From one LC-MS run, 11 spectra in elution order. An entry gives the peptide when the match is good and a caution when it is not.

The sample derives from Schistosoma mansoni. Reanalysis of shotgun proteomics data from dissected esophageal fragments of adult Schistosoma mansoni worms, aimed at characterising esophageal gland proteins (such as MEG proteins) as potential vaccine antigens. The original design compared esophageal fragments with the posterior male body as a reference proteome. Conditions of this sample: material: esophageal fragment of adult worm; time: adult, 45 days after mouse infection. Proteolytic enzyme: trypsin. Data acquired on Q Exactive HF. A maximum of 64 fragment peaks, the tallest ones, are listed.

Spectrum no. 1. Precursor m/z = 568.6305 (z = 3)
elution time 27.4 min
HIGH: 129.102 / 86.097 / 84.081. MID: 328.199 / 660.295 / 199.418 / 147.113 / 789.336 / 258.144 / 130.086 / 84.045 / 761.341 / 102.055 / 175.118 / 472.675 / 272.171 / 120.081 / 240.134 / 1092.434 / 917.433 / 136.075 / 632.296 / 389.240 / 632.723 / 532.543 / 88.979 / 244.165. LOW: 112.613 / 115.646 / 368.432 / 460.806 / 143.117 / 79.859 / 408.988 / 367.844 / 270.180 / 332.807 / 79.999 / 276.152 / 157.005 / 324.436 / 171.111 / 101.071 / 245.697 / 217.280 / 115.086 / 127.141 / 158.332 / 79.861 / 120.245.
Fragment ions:
y1	147.113
y2	276.152
y3	389.240
b6	660.295
b7	789.336
b8	917.433
y1-H2O	129.102
y1-NH3	130.086
y2-H2O	258.144
a6	632.296
a7	761.341
int(VAV)	270.180
imm(E-H2O)	84.045
imm(K-NH3)	84.081
imm(L/I)	86.097
imm(E)	102.055
Match: RSGETEEKEVAVIEK
Est. probability: 90%
Alternative assignments: -
Formula: C71H122N20O28
Monoisotopic mass: 1702.8737 Da
Precursor error: -2.4 ppm
From protein: cAMP-dependent protein kinase type II regulatory subunit (G4LV34)
Protein's organism: Schistosoma mansoni

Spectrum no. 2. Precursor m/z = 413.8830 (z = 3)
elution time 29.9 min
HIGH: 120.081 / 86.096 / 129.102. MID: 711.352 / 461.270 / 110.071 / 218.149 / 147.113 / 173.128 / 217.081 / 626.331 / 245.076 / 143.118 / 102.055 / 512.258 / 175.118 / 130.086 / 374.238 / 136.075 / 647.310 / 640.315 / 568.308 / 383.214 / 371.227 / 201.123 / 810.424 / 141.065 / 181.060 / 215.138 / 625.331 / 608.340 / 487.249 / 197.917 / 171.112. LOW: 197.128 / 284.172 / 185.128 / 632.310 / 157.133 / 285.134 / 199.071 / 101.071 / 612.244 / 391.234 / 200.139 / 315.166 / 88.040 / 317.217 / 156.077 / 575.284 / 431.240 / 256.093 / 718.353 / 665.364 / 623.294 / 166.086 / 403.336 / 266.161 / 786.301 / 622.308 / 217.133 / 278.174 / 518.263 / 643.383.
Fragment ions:
y1	147.113
y2	218.149
y3	317.217
y4	374.238
y5	461.270
y6	608.340
y7	665.364
b3	371.227
b4	518.263
b5	575.284
b6	632.310
y1-H2O	129.102
y1-NH3	130.086
y2-H2O	200.139
y2-NH3	201.123
b6-CH4SO	568.308
int(SGVA)	315.166
imm(L/I)	86.096
imm(E)	102.055
imm(F)	120.081
Match: KLEM(+15.99)GGFSGVAK
Est. probability: 99%
Alternative assignments: -
Formula: C54H90N14O17S
Monoisotopic mass: 1238.6329 Da
Precursor error: -4.6 ppm
From protein: Putative tropomodulin (G4VJX4)
Protein's organism: Schistosoma mansoni
Likely co-fragmented peptide: DELAVAQEAHR/3 at m/z 413.54, with y1 175.118, b2 245.076, y3 383.214, y4 512.258, y5 640.315, y6 711.352, y7 810.424

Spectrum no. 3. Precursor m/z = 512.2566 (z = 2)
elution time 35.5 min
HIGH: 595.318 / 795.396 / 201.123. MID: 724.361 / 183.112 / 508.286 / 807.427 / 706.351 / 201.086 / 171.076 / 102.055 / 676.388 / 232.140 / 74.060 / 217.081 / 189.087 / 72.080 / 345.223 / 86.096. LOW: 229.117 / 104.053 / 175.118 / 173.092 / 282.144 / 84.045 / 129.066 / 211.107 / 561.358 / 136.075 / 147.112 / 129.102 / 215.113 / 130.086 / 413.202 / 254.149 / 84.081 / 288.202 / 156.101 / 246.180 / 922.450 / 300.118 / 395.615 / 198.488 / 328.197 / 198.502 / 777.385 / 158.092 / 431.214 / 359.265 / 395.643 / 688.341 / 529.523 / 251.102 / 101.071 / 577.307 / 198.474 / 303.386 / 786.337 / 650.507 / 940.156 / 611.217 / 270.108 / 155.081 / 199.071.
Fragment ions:
y1	147.112
y2	246.180
y3	359.265
y5	561.358
y6	676.388
y7	807.427
y8	922.450
b2	217.081
y1-H2O	129.102
y1-NH3	130.086
b2-H2O	199.071
a1	74.060
a2	189.087
imm(V)	72.080
imm(K-NH3)	84.081
imm(L/I)	86.096
imm(M)	104.053
Match: TDMDTTLVK
Est. probability: 98%
Alternative assignments: -
Formula: C42H74N10O17S
Monoisotopic mass: 1022.4954 Da
Precursor error: +3.2 ppm
From protein: Putative chaperonin containing t-complex protein 1, zeta subunit, tcpz (G4V5L4)
Protein's organism: Schistosoma mansoni
Likely co-fragmented peptide: EVAESYLGR/2 at m/z 512.26, with y1 175.118, b2 229.117, y2 232.140, y3 345.223, y4 508.286, y5 595.318, y6 724.361, y7 795.396

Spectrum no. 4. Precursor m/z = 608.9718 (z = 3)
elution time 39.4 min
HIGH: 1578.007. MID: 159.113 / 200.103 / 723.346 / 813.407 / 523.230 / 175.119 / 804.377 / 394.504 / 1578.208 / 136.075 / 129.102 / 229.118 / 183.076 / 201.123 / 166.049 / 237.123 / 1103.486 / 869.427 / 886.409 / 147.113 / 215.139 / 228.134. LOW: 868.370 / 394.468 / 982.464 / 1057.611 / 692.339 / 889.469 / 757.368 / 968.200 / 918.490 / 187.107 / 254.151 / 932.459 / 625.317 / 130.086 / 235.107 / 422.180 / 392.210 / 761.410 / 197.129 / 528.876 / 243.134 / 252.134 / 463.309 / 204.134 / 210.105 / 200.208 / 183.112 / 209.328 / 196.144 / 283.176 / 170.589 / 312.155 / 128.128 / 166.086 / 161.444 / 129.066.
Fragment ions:
y1	175.119
y6	761.410
y7	889.469
y11^2+	692.339
y13^2+	813.407
b2	200.103
b2-NH3	183.076
Match: AQLEEVHEQMEGLRR
Est. probability: 90%
Alternative assignments: -
Formula: C75H125N25O26S
Monoisotopic mass: 1823.8948 Da
Precursor error: -0.7 ppm

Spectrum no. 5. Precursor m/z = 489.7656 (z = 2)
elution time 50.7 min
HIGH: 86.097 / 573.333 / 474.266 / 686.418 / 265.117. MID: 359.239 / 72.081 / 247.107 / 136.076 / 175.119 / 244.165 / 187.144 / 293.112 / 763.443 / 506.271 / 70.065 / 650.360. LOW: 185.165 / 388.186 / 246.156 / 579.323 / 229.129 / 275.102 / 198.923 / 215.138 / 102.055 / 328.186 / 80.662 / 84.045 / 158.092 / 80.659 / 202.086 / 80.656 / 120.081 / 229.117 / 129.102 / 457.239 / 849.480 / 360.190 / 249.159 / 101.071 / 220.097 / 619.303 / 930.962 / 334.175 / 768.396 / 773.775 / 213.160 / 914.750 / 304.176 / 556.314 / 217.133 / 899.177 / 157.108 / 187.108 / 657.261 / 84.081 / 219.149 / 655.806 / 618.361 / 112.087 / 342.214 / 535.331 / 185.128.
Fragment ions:
y1	175.119
y2	246.156
y3	359.239
y4	474.266
y5	573.333
y6	686.418
y7	849.480
b2	293.112
y1-H2O	157.108
y1-NH3	158.092
y2-NH3	229.129
y3-NH3	342.214
y4-NH3	457.239
b2-H2O	275.102
b3-H2O	388.186
a1	102.055
a2	265.117
int(LA)	185.128
int(LV-CO)	185.165
int(LV)	213.160
int(DL)	229.117
int(LVD)	328.186
imm(V)	72.081
imm(E-H2O)	84.045
imm(L/I)	86.097
imm(R-NH3)	112.087
imm(Y)	136.076
Match: EYLVDLAR
Est. probability: 99%
Alternative assignments: -
Formula: C44H71N11O14
Monoisotopic mass: 977.5182 Da
Precursor error: -1.6 ppm
From protein: Reticulocalbin-3 (A0A3Q0KPD3)
Protein's organism: Schistosoma mansoni

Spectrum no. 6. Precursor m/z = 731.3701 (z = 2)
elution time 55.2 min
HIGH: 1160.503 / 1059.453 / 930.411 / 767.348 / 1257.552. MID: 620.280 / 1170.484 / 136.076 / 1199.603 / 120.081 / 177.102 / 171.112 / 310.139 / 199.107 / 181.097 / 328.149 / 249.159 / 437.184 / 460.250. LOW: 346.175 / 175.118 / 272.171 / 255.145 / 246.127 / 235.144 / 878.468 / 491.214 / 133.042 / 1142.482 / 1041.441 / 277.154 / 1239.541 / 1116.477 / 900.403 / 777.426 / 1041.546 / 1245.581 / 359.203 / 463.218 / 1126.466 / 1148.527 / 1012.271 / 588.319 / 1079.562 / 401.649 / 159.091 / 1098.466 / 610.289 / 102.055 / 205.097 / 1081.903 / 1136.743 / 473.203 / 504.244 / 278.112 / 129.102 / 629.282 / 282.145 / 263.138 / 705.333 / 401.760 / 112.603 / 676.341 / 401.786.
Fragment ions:
y1	175.118
y6	777.426
y7	878.468
y10	1199.603
b2	263.138
a2	235.144
imm(E)	102.055
imm(F)	120.081
imm(Y)	136.076
Match: YVGTYTNFEIVR
Est. probability: 90%
Alternative assignments: -
Formula: C68H100N16O20
Monoisotopic mass: 1460.7300 Da
Precursor error: -3.0 ppm
From protein: Eukaryotic translation initiation factor 3 subunit B (A0A3Q0KGE3)
Protein's organism: Schistosoma mansoni
Likely co-fragmented peptide: GFPTEYFC(+57.02)TSPR/2 at m/z 731.32, with b2 205.097, y2 272.171, y3 359.203, y4 460.250, y5 620.280, y6 767.348, y7 930.411, y8 1059.453, y9 1160.503, y10 1257.552

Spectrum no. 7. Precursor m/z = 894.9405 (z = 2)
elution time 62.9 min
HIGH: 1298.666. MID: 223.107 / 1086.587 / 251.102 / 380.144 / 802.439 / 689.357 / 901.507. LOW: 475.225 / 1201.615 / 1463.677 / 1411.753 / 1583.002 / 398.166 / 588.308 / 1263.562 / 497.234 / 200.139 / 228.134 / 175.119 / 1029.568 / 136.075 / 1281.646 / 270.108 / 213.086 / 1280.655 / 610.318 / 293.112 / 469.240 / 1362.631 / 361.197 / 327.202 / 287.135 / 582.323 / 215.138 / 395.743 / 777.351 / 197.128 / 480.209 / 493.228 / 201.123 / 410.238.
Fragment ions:
y1	175.119
y2	361.197
y6	777.351
b2	228.134
b3	327.202
b4-H2O	410.238
a2	200.139
Match: NLVTVNEELTADEWR
Est. probability: 90%
Alternative assignments: -
Formula: C77H121N21O28
Monoisotopic mass: 1787.8690 Da
Precursor error: -1.4 ppm
From protein: Kinesin heavy chain (A0A3Q0KBF8)
Protein's organism: Schistosoma mansoni

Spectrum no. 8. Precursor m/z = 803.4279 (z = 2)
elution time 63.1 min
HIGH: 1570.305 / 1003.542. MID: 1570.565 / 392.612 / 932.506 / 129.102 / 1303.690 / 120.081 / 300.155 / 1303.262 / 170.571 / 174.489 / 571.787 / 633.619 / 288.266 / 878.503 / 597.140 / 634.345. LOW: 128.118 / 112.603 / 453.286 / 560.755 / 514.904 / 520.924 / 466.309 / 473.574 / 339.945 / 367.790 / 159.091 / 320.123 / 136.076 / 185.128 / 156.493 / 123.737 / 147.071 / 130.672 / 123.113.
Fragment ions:
y6	634.345
y9	932.506
y10	1003.542
b2	185.128
b3	300.155
y1-H2O	129.102
int(DFG)	320.123
imm(F)	120.081
Match: LADFGVAGQLSDTLAK
Est. probability: 90%
Alternative assignments: -
Formula: C71H116N18O24
Monoisotopic mass: 1604.8410 Da
Precursor error: +0.2 ppm
From protein: Serine/threonine-protein kinase cst-1 (A0A5K4FAW4)
Protein's organism: Schistosoma mansoni

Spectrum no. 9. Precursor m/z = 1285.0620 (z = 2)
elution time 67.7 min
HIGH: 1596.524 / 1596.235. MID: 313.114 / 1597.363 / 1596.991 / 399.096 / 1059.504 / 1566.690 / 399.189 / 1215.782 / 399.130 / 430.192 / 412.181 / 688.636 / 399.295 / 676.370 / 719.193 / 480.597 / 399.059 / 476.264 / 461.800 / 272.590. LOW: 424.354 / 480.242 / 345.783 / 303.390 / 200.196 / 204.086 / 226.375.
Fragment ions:
y4	480.242
y9	1059.504
y13	1566.690
b4	430.192
b3-H2O	313.114
b4-H2O	412.181
Match: (+42.01)-SNSVEDSEIETNYHEVVDGFEK
Est. probability: 60%
Alternative assignments: -

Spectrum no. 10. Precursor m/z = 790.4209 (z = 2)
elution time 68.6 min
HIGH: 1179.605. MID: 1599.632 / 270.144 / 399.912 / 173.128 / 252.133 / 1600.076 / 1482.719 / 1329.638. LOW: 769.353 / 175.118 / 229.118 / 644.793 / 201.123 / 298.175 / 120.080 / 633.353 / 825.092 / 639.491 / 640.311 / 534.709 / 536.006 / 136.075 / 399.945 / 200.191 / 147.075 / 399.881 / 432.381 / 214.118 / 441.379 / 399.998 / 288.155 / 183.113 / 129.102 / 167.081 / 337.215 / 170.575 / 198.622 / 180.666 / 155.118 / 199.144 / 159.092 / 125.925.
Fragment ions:
y5	640.311
y6	769.353
y10	1179.605
b2	201.123
b3	288.155
y1-H2O	129.102
b2-H2O	183.113
b3-H2O	270.144
a2	173.128
int(SIP)	298.175
imm(F)	120.080
Match: ISSIPSLIEFNTMK
Est. probability: 90%
Alternative assignments: -
Formula: C71H118N16O22S
Monoisotopic mass: 1578.8327 Da
Precursor error: -3.5 ppm
From protein: Thioredoxin domain-containing protein 17 (c5482_g1_i1, A0A146MGD6)
Protein's organism: Schistosoma mansoni

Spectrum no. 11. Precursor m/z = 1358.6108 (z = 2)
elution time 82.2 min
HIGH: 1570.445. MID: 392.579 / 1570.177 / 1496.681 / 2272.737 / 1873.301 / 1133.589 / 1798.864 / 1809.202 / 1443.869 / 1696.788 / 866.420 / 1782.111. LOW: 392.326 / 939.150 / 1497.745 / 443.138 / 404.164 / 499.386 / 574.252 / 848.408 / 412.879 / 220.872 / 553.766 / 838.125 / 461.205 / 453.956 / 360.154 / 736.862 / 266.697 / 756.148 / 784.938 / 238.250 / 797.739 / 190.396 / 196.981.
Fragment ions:
y7	866.420
y10	1133.589
y15	1696.788
b4	461.205
y7-H2O	848.408
Match: TPFDTPFDVDMTESPAVFETDINK
Est. probability: 60%
Alternative assignments: -